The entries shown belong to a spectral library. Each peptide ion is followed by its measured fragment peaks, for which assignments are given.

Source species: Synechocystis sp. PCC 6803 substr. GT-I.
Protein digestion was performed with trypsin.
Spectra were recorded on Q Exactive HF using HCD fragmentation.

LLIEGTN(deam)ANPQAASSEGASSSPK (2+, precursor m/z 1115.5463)
199.180,10 [a2] | 227.175,24 [b2] | 243.134,4 [internal IE] | 244.166,11 [y2] | 331.197,5 [y3] |
340.259,6 [b3] | 385.135,5 | 469.302,5 [b4] | 496.277,2 | 505.262,6 [y5] |
514.286,2 | 516.231,4 | 588.225,5 | 609.361,3 [b6-H2O] | 633.321,10 [y7] |
652.309,5 [y14++] | 684.287,4 | 700.353,5 | 701.306,2 | 724.386,3 [b7-H2O] |
742.400,4 [b7] | 762.362,5 [y8] | 795.421,4 [b8-H2O] | 813.434,5 [b8] | 849.396,9 [y9] |
909.466,5 [b9-H2O] | 927.478,10 [b9] | 936.429,22 [y10] | 1007.465,21 [y11] | 1078.501,18 [y12] |
1206.564,6 [y13] | 1285.604,5 [y14-H2O] | 1286.598,5 [y14-NH3] | 1303.613,100 [y14] | 1417.657,22 [y15] |
1488.696,11 [y16] | 1603.721,12 [y17] | 1704.766,4 [y18] | 1761.788,12 [y19] | 1890.827,5 [y20]
Est. probability: 99%

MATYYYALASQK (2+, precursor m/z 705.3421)
101.071,13 [immonium Q] | 104.053,42 [immonium M] | 120.081,13 | 129.103,11 [y1-H2O] | 130.069,20 |
136.076,42 [immonium Y] | 147.113,16 [y1] | 173.092,12 [internal AT] | 175.090,67 [a2] | 203.085,71 [b2] |
216.099,8 [internal SQ] | 219.113,8 | 237.123,52 [internal TY-CO] | 247.107,7 [internal TY-H2O] | 258.126,11 |
258.143,10 [y2-NH3] | 265.119,24 [internal TY] | 275.172,11 [y2] | 286.122,40 [b3-H2O] | 299.139,13 [internal YY-CO] |
304.132,43 [b3] | 318.145,9 | 327.134,14 [internal YY] | 362.203,45 [y3] | 398.171,10 [internal YYA] |
410.171,9 [internal TYY-H2O] | 421.190,15 | 428.181,7 [internal TYY] | 433.241,35 [y4] | 439.201,8 |
449.185,14 [b4-H2O] | 546.325,35 [y5] | 617.362,50 [y6] | 780.426,85 [y7] | 943.489,100 [y8] |
951.499,10 | 1022.534,15 | 1106.552,44 [y9] | 1207.600,28 [y10] | 1278.639,12 [y11]
Est. probability: 99%

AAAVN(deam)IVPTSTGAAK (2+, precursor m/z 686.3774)
115.087,8 [a2] | 120.081,36 | 143.082,23 [b2] | 143.118,7 | 169.097,11 |
183.149,12 | 191.118,28 | 211.144,9 | 214.119,56 [b3] | 219.113,32 |
260.088,14 | 285.192,16 [a4] | 286.140,13 [internal AVN(deam)] | 306.145,6 | 313.187,10 [b4] |
328.187,8 [internal VN(deam)I] | 331.125,7 | 342.693,9 | 346.208,5 [y4] | 357.177,5 [internal AAVN(deam)] |
399.224,5 [internal AVN(deam)I] | 410.204,6 [b5-H2O] | 428.213,11 [b5] | 442.230,11 | 460.183,9 |
478.193,11 | 513.304,6 [a6] | 534.288,5 [y6] | 541.299,12 [b6] | 684.379,94 |
688.329,6 | 732.389,100 [y8] | 831.458,42 [y9] | 894.516,90 | 944.542,13 [y10] |
1009.540,6 | 1059.568,43 [y11] | 1066.562,8 | 1153.596,16 | 1158.639,6 [y12]
Est. probability: 99%